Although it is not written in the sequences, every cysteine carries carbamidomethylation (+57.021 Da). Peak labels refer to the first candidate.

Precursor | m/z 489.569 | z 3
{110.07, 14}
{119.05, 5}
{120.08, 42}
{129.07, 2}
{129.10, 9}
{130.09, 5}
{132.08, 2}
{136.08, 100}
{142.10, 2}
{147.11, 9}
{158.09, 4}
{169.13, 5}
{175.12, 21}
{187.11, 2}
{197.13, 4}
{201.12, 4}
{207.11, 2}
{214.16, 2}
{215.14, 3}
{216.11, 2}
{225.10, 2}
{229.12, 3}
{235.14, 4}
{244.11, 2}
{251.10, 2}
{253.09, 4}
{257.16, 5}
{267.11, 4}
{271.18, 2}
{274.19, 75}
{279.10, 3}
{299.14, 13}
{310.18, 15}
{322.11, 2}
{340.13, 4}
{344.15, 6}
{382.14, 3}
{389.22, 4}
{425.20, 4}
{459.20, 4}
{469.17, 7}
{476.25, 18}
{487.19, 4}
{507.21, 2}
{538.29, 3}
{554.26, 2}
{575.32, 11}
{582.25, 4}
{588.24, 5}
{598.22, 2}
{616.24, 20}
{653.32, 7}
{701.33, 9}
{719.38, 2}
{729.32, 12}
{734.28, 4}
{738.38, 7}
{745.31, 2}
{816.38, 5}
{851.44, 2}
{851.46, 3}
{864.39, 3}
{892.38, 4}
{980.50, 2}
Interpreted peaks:
y1+ +R	175.12
y2+ +V	274.19
y3+ +D	389.22
y4+ +S	476.25
y5+ +V	575.32
y6+ +Y	738.38
y7+ +I	851.46
y8+ +E	980.50
b4+	487.19
b5+ +E	616.24
b6+ +I	729.32
b7+ +Y	892.38
y1-NH3+	158.09
y2-NH3+	257.16
b5-H2O+	598.22
a2+	207.11
a4+	459.20
a5+	588.24
a6+	701.33
a7+	864.39
int(VS)	187.11
int(DH-CO)	225.10
int(DH)	253.09
int(HE)	267.11
int(SDH-H2O)	322.11
int(SDH)	340.13
int(DHE)	382.14
int(SDHE)	469.17
immonium H	110.07
immonium F	120.08
immonium Y	136.08
Candidates: {"FSDHEIYVSDVR": "secure"}
Mods: none
Molecular formula: C65H95N17O22
Calculated mass: 1465.6838 Da
Share of listed intensity explained: 74%
Species: Spodoptera frugiperda
Order not fixed by the main ion series: F1-H4

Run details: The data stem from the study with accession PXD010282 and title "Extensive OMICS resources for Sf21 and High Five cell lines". Organisms in this study: Spodoptera frugiperda and Trichoplusia ni. Sample conditions: strain: Sf21; material: cells; extract: tryptic peptides, high pH reversed-phase prefractionated; method: MaxQuant Andromeda peak list, HCD FTMS. Digestion was done with trypsin. Multiply charged fragments may be listed at their singly charged m/z, since the data were charge-deconvoluted.